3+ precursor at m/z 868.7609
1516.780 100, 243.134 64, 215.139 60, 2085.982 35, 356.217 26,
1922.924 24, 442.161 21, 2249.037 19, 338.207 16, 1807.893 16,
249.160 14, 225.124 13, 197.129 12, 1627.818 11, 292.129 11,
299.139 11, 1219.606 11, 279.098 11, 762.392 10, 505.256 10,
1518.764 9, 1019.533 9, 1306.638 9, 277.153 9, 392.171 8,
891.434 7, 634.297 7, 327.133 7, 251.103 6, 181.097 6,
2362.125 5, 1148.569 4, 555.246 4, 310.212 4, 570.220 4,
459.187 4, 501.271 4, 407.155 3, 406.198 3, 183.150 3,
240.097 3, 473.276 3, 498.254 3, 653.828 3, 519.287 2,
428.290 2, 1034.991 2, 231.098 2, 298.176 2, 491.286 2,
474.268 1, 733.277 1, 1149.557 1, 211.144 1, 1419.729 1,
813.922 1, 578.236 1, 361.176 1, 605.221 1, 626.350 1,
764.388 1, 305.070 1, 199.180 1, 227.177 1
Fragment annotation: y13 1516.780, b2 243.134, a2 215.139, y17 2085.982, b3 356.217, y16 1922.924, int. YYD 442.161, y18 2249.037, b3-H2O 338.207, y15 1807.893, int. LY-CO 249.160, b2-H2O 225.124, y14-NH3 1627.818, int. YQ 292.129, int. YY-CO 299.139, y10 1219.606, int. YD 279.098, y6 762.392, y4 505.256, y8 1019.533, y11 1306.638, int. LY 277.153, y3 392.171, y7 891.434, y5 634.297, int. YY 327.133, int. YD-CO 251.103, y19 2362.125, y9 1148.569, int. LYYD 555.246, int. YDYQ 570.220, b4-H2O 501.271, int. DYQ 407.155, int. PL-CO 183.150, int. PLSAE 498.254, y11 2+ 653.828, b4 519.287, y17-NH3 2+ 1034.991, int. PLS 298.176, a4 491.286, int. PL 211.144, y12 1419.729, y14-H2O 2+ 813.922, int. YYDY 605.221, int. PLSAEK 626.350, int. LL-CO 199.180, int. LL 227.177
Putative IDs:
1. ELLYYDYQPLSAEKEKEIGC[Carbamidomethyl]R: confident, 99%
Mods: carbamidomethylation on C20; Formula: C116H178N28O38S; Calculated monoisotopic mass: 2603.2578 Da; Mass error: +1.2 ppm; Intensity explained: 91%; Cleavages seen: 16 of 20; Observed mass: 2603.261 Da; Order not fixed by the main ion series: E1-L2, Y7-Q8, G19-R21

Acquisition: Sample: Verticillium dahliae JR2. Mycelium grown 5 days in potato dextrose medium; protein extraction, GFP-Trap agarose pull-down, chloroform-methanol extraction, trypsin digest with RapiGest, StageTip cleanup; nanoLC-MS/MS on Q Exactive HF (HCD), MaxQuant/Perseus label-free analysis. The sample: strain: JR2; material: mycelium; medium: potato dextrose medium; time: 5 days growth; extract: GFP-Trap pull-down eluate. Digestion was done with trypsin. Mass spectrometer: Q Exactive HF. Fragments with a clear isotope pattern were recalculated as singly charged ions.